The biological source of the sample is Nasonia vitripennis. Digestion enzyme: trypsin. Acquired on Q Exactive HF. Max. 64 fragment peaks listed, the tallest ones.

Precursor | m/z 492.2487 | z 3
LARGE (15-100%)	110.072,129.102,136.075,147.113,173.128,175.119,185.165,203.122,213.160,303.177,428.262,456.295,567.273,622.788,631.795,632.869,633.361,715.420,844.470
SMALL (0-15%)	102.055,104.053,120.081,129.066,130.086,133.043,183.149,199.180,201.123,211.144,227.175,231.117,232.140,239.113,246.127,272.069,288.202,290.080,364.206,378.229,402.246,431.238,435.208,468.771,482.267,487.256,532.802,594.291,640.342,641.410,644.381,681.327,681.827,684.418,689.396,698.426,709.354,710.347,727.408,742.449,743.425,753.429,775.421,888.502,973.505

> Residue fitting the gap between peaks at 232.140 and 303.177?
That is a gap of 71.037, so it matches alanine (A) (residue mass 71.037).

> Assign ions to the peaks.
y1+ = 175.119 | y2+ = 232.140 | y3+ = 303.177 | y4+ = 402.246 | y6+ = 644.381 | y7+ = 715.420 | y8+ = 844.470 | y9+ = 973.505 | y9++ = 487.256 | y10++ = 567.273 | y11++ = 631.795 | y12++ = 681.327 | b2+ = 213.160 | y11-H2O++ = 622.788 | a2+ = 185.165 | immonium E = 102.055 | immonium C(cam) = 133.043 | y12++ iso1 = 681.827

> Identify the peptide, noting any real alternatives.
{"LVEC[+57.0215]EEANKVAGR": "99%"}

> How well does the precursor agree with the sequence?
From the calculated m/z, 492.2488, an error of -0.2 ppm follows.